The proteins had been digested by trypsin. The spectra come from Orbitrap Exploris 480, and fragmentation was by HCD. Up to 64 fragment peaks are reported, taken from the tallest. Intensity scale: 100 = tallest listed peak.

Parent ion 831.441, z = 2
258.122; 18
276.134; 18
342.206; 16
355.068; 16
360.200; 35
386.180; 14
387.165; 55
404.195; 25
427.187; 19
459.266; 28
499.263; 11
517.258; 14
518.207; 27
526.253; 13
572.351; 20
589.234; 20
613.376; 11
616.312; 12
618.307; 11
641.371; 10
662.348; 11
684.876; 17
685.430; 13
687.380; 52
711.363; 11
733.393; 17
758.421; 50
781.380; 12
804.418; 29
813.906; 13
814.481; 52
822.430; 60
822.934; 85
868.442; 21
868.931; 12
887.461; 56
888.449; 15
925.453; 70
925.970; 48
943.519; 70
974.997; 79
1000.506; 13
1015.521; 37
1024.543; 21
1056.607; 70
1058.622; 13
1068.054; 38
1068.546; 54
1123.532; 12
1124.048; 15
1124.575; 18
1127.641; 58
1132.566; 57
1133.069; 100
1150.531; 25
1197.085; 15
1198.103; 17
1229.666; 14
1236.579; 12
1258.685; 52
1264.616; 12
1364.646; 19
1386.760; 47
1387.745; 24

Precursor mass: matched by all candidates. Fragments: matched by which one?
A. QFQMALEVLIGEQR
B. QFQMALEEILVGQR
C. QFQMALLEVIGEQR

QFQMALEEILVGQR (B). Totals of matched b and y ions: 8 for A, 12 for B and 7 for C.

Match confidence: 0.99
Fragment ions:
- 360.200: y3+
- 459.266: y4+
- 572.351: y5+
- 685.430: y6+
- 814.481: y7+
- 943.519: y8+
- 1056.607: y9+
- 1127.641: y10+
- 1258.685: y11+
- 1386.760: y12+
- 276.134: b2+
- 404.195: b3+
- 684.876: y12-H2O++
- 258.122: b2-H2O+
- 386.180: b3-H2O+
- 387.165: b3-NH3+
- 518.207: b4-NH3+
- 822.430: parent-H2O++
- 822.934: parent-NH3++